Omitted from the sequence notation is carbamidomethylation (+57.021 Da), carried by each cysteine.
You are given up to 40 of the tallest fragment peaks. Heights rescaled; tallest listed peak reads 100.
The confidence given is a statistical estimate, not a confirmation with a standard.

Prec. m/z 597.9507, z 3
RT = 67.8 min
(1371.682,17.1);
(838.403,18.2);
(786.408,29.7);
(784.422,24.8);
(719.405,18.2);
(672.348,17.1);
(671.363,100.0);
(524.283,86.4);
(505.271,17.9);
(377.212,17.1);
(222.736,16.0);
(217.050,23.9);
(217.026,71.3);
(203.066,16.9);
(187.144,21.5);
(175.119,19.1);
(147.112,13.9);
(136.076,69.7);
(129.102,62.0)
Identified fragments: [(175.119, "y1"), (377.212, "y3"), (524.283, "y4"), (784.422, "y6"), (203.066, "b2"), (136.076, "immonium Y")]
Peptide matches:
1. SDDFHDKYLFFTTR (confidence 0.90)
PTMs: none
Formula: C83H114N20O25
Monoisotopic mass: 1790.8264 Da
Bonds covered: 5 of 13
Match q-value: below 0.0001
Observed mass: 1790.830 Da

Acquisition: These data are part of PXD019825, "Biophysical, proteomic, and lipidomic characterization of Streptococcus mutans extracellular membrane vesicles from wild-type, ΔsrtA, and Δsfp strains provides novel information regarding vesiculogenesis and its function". The sample material stems from Streptococcus mutans serotype C. Conditions of this sample: material: cytoplasmic membrane; medium: Terleckyj defined medium; genotype: srtA deletion. Digestion enzyme: trypsin. The spectra were recorded on Q Exactive HF.